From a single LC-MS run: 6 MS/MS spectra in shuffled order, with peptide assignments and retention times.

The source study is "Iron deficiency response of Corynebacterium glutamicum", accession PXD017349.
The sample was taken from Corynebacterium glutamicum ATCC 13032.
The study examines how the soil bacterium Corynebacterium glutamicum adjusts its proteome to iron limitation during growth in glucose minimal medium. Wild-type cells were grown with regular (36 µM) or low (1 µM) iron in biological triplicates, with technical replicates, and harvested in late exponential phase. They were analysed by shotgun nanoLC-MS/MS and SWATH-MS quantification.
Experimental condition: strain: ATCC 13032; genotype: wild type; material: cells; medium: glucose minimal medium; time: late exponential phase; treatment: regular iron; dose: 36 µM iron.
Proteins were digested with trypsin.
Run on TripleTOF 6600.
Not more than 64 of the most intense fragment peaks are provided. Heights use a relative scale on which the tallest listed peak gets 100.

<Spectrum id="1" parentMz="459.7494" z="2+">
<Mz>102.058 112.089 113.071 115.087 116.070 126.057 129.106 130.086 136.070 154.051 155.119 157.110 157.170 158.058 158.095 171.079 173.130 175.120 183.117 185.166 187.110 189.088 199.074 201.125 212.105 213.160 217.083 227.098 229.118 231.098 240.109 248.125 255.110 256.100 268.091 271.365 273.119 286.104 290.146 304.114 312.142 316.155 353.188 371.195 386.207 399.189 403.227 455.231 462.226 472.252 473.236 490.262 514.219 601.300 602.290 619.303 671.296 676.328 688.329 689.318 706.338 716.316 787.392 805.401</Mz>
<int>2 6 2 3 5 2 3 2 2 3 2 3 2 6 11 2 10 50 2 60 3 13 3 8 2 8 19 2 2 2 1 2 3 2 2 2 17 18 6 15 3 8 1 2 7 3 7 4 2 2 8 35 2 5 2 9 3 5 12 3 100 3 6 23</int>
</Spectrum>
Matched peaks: y1 +R = 175.12; y2 +D = 290.15; y3 +L = 403.23; y4 +S = 490.26; y5 +E = 619.30; y6 +S = 706.34; y7 +V = 805.40; b2 +IV = 213.16; y1-H2O = 157.11; y1-NH3 = 158.10; y2-NH3 = 273.12; y3-NH3 = 386.21; y4-H2O = 472.25; y4-NH3 = 473.24; y5-H2O = 601.30; y6-H2O = 688.33; y6-NH3 = 689.32; y7-H2O = 787.39; a2 = 185.17; int. SL-CO = 173.13; int. VS = 187.11; int. SE-CO = 189.09; int. SE-H2O = 199.07; int. SL = 201.13; int. SE = 217.08; int. LD = 229.12; int. SES-H2O = 286.10; int. SES = 304.11; imm R-NH3 = 112.09
Match: IVSESLDR (0.99)
Elution time: 20.0 minutes

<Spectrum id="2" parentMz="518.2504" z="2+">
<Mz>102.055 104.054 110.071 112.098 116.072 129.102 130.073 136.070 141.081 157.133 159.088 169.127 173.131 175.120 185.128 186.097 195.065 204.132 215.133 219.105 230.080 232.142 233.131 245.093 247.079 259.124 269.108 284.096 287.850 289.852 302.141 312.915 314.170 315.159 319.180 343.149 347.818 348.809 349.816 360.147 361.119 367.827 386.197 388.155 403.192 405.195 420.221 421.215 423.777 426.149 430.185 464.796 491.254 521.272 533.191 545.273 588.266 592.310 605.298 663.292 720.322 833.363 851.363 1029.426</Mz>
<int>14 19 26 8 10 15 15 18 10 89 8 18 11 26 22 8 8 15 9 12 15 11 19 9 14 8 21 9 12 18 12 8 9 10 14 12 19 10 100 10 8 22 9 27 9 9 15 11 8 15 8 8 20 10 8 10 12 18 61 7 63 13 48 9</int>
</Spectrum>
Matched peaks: y1 +R = 175.12; y2 +G = 232.14; y4 +TS = 420.22; y5 +A = 491.25; y6 +N = 605.30; y7 +D = 720.32; y8 +M = 851.36; b2 +AL = 185.13; y3-NH3 = 302.14; y4-NH3 = 403.19; y6-NH3 = 588.27; y8-H2O = 833.36; a2 = 157.13; int. MDN = 361.12; imm M = 104.05
Match: ALMDNATSGR (0.99)
Elution time: 18.3 minutes

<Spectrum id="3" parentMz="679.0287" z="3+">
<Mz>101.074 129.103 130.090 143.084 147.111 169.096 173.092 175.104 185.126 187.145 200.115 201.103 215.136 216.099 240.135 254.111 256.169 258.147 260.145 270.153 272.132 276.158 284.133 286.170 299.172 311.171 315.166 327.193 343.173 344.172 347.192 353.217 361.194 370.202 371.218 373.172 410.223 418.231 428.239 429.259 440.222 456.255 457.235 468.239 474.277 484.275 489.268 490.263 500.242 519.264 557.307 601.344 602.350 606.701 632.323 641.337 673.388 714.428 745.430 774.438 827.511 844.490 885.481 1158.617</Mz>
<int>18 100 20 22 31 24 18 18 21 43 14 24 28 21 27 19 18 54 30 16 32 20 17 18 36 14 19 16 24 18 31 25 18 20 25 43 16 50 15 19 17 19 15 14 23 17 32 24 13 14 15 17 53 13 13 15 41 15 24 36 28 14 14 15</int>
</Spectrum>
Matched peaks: y1 +K = 147.11; y2 +E = 276.16; y3 +A = 347.19; y4 +A = 418.23; y5 +A = 489.27; y6 +L = 602.35; y7 +A = 673.39; y8 +T = 774.44; b2 +MK = 260.15; b3 +T = 361.19; b4 +I = 474.28; b7 +ITG = 745.43; b8 +V = 844.49; y1-H2O = 129.10; y2-H2O = 258.15; y4-NH3 2+ = 201.10; y9-NH3 = 885.48; b3-H2O = 343.17; b4-H2O = 456.26; int. TGVD = 373.17
Match: MKTIITGVDSSQTALAAAEK (0.99)
Elution time: 56.5 minutes

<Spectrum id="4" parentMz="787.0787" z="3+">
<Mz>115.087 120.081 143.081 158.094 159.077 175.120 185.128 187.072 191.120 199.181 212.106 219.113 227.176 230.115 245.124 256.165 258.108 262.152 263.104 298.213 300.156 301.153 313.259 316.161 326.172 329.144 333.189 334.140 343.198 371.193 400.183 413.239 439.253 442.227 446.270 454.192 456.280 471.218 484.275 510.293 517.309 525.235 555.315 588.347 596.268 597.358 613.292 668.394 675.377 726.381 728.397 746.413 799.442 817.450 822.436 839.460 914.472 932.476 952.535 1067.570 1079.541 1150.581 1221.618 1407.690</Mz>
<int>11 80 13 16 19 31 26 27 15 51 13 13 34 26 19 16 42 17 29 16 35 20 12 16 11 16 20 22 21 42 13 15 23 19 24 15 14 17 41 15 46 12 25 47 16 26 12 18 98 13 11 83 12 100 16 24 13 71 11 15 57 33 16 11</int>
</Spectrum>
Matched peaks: y1 +R = 175.12; y2 +S = 262.15; y3 +A = 333.19; y4 +I = 446.27; y5 +A = 517.31; y6 +A = 588.35; y7 +S = 675.38; y8 +A = 746.41; y9 +A = 817.45; y10 +D = 932.48; y11 +F = 1079.54; y12 +A = 1150.58; y13 +A = 1221.62; y15 +DA = 1407.69; b2 +LL = 227.18; b3 +A = 298.21; b4 +D = 413.24; b5 +A = 484.28; b6 +L = 597.36; b7 +A = 668.39; b9 +GN = 839.46; b10 +I = 952.54; b11 +D = 1067.57; y1-NH3 = 158.09; y2-NH3 = 245.12; y3-NH3 = 316.16; y8-H2O = 728.40; y9-H2O = 799.44; y10-H2O = 914.47; b9-NH3 = 822.44; a2 = 199.18; a5 = 456.28; int. AA-CO = 115.09; int. AA = 143.08; int. AS = 159.08; int. LA = 185.13; int. AD = 187.07; int. AF = 219.11; int. ALA = 256.17; int. ADA = 258.11; int. FD = 263.10; int. LAD = 300.16; int. DAAA = 329.14; int. AFD = 334.14; int. SAAI = 343.20; int. LADA = 371.19; int. GNID = 400.18; imm F = 120.08
Match: LLADALAGNIDAAAFDAASAAIASR (0.99)
Elution time: 90.5 minutes

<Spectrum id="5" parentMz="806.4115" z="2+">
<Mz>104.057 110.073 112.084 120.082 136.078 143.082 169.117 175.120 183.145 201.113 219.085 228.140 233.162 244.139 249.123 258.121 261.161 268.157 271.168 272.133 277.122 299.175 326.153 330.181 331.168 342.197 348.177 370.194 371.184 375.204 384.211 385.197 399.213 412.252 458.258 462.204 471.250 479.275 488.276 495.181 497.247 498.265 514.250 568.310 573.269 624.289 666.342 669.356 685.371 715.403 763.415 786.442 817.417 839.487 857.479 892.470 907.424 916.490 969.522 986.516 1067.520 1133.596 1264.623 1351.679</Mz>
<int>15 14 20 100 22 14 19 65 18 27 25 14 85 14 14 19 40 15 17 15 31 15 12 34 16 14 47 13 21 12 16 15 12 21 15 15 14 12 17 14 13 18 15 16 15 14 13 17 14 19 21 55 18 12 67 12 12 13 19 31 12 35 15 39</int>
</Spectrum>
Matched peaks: y1 +R = 175.12; y3 +AE = 375.20; y4 +I = 488.28; y7 +GGL = 715.40; y8 +A = 786.44; y9 +A = 857.48; y10 +E = 986.52; y11 +F = 1133.60; y12 +M = 1264.62; y13 +S = 1351.68; b2 +FI = 261.16; y4-NH3 = 471.25; y9-H2O = 839.49; b3-H2O = 330.18; a2 = 233.16; int. AA = 143.08; imm F = 120.08
Match: FISMFEAAGGLIAER (0.99)
Elution time: 83.3 minutes

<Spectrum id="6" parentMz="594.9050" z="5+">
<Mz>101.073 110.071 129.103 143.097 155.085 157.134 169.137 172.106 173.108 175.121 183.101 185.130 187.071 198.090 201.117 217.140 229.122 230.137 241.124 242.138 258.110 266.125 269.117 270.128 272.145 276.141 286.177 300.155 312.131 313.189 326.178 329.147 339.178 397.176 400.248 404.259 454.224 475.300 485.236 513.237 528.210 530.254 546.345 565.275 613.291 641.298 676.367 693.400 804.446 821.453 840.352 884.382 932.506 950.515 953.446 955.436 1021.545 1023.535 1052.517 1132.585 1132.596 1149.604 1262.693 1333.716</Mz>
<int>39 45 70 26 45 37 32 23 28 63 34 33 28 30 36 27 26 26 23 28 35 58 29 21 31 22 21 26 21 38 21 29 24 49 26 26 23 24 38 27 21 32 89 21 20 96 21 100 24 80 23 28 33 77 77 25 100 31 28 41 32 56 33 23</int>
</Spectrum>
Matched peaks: y1 +R = 175.12; y3 +TK = 404.26; y4 +A = 475.30; y5 +A = 546.35; y6 +F = 693.40; y7 +Q = 821.45; y8 +E = 950.52; y9 +A = 1021.55; y10 +Q = 1149.60; y11 +I = 1262.69; y12 +A = 1333.72; b4 = 513.24; b5 +Q = 641.30; b9 = 953.45; b10 +V = 1052.52; y6-NH3 = 676.37; y7-NH3 = 804.45; y8-H2O = 932.51; y10-NH3 = 1132.59; a2 = 217.14; a4 = 485.24; int. IA-CO = 157.13; int. IA = 185.13; int. AD = 187.07; int. EQ = 258.11; int. HQ = 266.13; int. ADI = 300.16; int. AIQ = 313.19; int. QAE = 329.15; int. MMHQ = 528.21; imm Q = 101.07; imm H = 110.07
Match: IMMHQPSAGVGGTAADIAIQAEQFAATKR (0.99)
Elution time: 75.3 minutes